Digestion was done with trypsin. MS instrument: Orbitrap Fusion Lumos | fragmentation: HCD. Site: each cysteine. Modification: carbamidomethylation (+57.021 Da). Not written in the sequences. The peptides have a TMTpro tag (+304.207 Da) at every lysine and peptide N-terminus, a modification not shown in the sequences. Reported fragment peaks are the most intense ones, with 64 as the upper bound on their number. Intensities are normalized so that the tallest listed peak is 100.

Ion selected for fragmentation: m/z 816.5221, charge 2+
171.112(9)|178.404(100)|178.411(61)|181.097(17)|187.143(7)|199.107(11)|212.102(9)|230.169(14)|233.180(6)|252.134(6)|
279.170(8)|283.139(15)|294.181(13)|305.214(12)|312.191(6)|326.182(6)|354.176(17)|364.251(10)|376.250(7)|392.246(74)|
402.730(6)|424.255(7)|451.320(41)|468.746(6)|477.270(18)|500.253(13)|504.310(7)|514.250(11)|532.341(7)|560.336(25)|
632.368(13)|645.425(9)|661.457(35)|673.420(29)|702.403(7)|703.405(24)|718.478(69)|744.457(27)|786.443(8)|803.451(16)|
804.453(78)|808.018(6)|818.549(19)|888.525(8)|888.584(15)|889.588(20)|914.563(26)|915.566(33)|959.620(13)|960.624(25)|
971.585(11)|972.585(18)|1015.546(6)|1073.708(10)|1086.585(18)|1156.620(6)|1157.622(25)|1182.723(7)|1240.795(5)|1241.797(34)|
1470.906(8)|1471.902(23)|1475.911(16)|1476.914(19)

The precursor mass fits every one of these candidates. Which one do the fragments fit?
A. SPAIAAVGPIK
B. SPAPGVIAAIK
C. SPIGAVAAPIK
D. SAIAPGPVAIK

A, SPAIAAVGPIK.

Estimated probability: 99%
Fragment ions: 305.214 is cleaved tag, 364.251 is a1, 392.246 is b1, 424.255 is int. PAIAA, 451.320 is y1, 532.341 is a3, 560.336 is b3, 645.425 is a4, 661.457 is y3, 673.420 is b4, 718.478 is y4, 744.457 is b5, 888.584 is y6, 914.563 is b7, 959.620 is y7, 971.585 is b8, 1240.795 is y10